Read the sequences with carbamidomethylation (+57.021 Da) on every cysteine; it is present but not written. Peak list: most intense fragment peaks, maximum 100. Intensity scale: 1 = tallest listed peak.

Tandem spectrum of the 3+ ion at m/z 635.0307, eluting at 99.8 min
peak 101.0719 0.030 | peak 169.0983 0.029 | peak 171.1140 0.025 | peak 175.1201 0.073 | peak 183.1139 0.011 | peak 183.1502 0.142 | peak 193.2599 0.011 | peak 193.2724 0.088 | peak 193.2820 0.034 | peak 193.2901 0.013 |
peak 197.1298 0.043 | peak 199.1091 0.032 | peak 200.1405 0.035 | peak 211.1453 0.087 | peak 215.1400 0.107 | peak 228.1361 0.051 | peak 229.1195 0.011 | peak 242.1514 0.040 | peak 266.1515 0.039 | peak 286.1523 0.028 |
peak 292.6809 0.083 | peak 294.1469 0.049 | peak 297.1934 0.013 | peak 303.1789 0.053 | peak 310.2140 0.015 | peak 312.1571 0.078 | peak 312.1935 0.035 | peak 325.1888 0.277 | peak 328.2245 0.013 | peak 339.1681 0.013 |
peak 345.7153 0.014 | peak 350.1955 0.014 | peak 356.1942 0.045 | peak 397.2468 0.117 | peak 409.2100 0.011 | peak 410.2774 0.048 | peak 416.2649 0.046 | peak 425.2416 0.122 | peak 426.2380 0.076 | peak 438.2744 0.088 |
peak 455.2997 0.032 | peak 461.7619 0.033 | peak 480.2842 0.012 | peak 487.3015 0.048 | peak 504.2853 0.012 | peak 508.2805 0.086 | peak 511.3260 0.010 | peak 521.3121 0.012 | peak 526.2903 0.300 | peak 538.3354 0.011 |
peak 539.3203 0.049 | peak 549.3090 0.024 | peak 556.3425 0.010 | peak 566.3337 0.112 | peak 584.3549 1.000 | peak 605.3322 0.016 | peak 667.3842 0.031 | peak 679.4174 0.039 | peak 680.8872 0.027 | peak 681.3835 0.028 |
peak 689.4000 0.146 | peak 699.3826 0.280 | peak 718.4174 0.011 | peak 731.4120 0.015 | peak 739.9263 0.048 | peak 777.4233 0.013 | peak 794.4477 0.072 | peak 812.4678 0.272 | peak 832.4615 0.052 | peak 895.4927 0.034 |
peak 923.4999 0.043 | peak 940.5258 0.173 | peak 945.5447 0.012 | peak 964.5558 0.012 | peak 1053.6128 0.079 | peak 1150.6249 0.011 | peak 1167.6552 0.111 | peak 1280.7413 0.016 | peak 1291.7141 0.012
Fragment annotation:
175.1201,y1 +R
303.1789,y2 +Q
416.2649,y3 +I
487.3015,y4 +A
584.3549,y5 +P
292.6809,y5^2+
699.3826,y6 +D
350.1955,y6^2+
812.4678,y7 +I
940.5258,y8 +Q
1053.6128,y9 +L
1167.6552,y10 +N
1280.7413,y11 +L
689.4000,y12^2+ +P
739.9263,y13^2+ +T
312.1571,b3 +[-17.0265]-QSL
425.2416,b4 +L
526.2903,b5 +T
286.1523,y2-NH3
923.4999,y8-NH3
461.7619,y8-H2O^2+
1150.6249,y10-NH3
680.8872,y12-NH3^2+
731.4120,y13-NH3^2+
294.1469,b3-H2O
508.2805,b5-H2O
605.3322,b6-H2O
718.4174,b7-H2O
832.4615,b8-H2O
945.5447,b9-H2O
397.2468,a4
169.0983,internal PA
171.1140,internal TP-CO
183.1502,internal PL-CO
197.1298,internal LT-H2O
199.1091,internal TP
200.1405,internal LN-CO
211.1453,internal PL
215.1400,internal LT
228.1361,internal LN
229.1195,internal ID
242.1514,internal LQ
310.2140,internal LLT-H2O
312.1935,internal LTP
325.1888,internal PLN
328.2245,internal LLT
356.1942,internal NLQ
426.2380,internal TPLN
438.2744,internal PLNL
566.3337,internal PLNLQ
679.4174,internal PLNLQI
101.0719,immonium Q
681.3835,y12-NH3^2+ M+1
Peptide matches:
1. [-17.0265]-QSLLTPLNLQIDPAIQR, secure
Chemical formula: C85H143N23O26 | Calculated monoisotopic mass: 1902.0575 Da | Error: +6.7 ppm | Order not fixed by the main ion series: Q1-L3

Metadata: Source species: Homo sapiens. Conditions of this sample: material: saliva; clinical group: healthy; fraction: 1. Spectra were acquired by HCD fragmentation.